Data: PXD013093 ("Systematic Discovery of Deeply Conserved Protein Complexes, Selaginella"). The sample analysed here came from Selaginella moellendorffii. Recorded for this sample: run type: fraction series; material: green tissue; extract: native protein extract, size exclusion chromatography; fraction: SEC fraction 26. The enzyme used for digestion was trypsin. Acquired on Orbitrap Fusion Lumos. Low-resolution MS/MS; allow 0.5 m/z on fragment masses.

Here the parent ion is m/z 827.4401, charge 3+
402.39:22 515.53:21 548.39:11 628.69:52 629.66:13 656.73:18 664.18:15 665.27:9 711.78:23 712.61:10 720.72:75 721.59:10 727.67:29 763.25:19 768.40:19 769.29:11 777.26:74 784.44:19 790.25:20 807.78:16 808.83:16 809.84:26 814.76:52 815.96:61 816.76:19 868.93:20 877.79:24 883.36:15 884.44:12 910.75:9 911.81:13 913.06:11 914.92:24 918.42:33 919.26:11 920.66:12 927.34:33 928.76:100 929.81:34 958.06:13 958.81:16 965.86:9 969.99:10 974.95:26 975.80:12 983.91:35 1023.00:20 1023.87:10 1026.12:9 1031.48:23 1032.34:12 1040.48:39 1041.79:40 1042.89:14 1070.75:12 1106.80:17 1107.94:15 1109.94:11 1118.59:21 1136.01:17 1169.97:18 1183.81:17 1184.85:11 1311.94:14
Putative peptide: LPNGSLMHDFAQQLNSVLLGVAR - 99%
PTMs: none | Chemical formula: C109H178N32O32S | Theoretical neutral mass: 2479.3006 Da | Explained intensity: 56% | Cleavages seen: 11 of 22 | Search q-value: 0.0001 | Residues whose order the peaks leave open: L1-P2, N3-H8, D9-A11, G20-R23
Identified fragments:
ion	m/z
y4+	402.39
y5+	515.53
y6+	628.69
y6+ isotope	629.66
b12++	656.73
b13++	720.72
y7+	727.67
b14++	777.26
y8+	814.76
y15++	815.96
b16++	877.79
y9-H2O+	910.75
b17++	927.34
y9+	928.76
y9+ isotope	929.81
b18++	983.91
b19++	1040.48
y10+	1041.79
y10+ isotope	1042.89
y21++	1136.01
y11+	1169.97
b11+	1183.81
b11+ isotope	1184.85